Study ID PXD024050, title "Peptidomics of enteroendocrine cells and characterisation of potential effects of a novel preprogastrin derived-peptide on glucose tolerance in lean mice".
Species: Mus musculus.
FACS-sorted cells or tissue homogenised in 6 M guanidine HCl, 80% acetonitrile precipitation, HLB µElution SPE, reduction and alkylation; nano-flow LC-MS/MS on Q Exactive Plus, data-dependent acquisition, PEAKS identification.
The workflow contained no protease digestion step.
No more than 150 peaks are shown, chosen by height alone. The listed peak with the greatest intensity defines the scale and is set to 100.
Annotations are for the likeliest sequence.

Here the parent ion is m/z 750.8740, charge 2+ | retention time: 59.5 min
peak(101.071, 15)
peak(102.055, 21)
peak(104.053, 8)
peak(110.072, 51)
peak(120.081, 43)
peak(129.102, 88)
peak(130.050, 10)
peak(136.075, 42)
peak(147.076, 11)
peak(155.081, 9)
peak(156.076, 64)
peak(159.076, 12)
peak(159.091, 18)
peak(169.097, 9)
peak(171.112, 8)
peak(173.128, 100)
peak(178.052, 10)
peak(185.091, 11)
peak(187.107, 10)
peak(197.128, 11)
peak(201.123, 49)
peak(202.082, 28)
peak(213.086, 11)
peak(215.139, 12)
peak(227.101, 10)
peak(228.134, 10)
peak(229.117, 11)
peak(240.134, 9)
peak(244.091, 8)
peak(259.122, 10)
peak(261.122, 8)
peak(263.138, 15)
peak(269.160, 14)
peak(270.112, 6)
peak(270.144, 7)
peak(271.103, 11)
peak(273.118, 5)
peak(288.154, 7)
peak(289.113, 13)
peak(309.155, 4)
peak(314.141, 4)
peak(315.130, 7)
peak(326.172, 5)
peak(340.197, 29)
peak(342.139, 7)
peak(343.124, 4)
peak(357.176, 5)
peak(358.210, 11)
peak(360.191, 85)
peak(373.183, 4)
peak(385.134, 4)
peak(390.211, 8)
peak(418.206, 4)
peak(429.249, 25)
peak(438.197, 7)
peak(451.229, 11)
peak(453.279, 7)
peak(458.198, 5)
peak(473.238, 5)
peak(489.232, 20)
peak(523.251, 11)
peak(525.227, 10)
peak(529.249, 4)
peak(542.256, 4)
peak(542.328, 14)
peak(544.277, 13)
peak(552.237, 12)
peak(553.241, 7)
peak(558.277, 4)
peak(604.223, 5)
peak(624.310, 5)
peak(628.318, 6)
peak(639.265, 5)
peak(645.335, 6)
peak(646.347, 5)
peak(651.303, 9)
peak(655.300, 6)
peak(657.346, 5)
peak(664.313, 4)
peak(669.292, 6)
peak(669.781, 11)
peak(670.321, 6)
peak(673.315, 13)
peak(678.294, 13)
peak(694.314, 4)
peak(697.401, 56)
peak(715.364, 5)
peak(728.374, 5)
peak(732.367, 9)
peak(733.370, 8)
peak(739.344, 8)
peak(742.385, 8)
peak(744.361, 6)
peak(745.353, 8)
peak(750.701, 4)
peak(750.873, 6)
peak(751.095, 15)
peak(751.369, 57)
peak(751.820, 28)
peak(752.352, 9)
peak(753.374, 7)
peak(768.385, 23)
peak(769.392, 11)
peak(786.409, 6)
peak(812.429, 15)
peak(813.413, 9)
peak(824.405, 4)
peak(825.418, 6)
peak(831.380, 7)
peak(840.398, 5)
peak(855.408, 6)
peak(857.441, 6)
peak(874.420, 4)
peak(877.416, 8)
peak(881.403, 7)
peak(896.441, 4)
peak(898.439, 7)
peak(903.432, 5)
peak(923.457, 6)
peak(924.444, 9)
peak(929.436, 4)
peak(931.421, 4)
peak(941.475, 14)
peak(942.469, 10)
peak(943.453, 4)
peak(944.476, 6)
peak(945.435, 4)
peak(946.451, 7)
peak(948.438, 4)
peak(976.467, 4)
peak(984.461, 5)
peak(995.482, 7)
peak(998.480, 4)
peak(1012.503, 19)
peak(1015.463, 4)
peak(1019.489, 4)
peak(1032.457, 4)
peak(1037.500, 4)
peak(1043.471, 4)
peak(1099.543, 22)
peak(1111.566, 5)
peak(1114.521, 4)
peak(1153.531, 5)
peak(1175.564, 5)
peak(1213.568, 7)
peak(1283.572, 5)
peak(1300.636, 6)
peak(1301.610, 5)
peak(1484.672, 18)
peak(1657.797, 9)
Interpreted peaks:
y1 156.076
y2 269.160
y3 340.197
y4 453.279
y6 697.401
y7 812.429
y8 941.475
y9 1012.503
y10 1099.543
y11 1213.568
y12 1300.636
b2 201.123
b3 288.154
b5 489.232
y8-H2O 923.457
y12-NH3 1283.572
b3-H2O 270.144
b6-H2O 542.256
a2 173.128
precursor++ 750.873
int. SNS-H2O 271.103
int. NSA 273.118
int. SNS 289.113
int. PFI 358.210
int. PFIA 429.249
int. DPFI 473.238
int. PFIAI 542.328
imm. E 102.055
imm. H 110.072
imm. F 120.081
Candidate: SISNSAEDPFIAIH
Conf.: probable, 90%
Mods: none
Molecular formula: C66H101N17O23
Theoretical neutral mass: 1499.7256 Da
Precursor error: +5.2 ppm
Bond coverage: 11 of 13
Order not shown by the fragments: S1-I2, P9-F10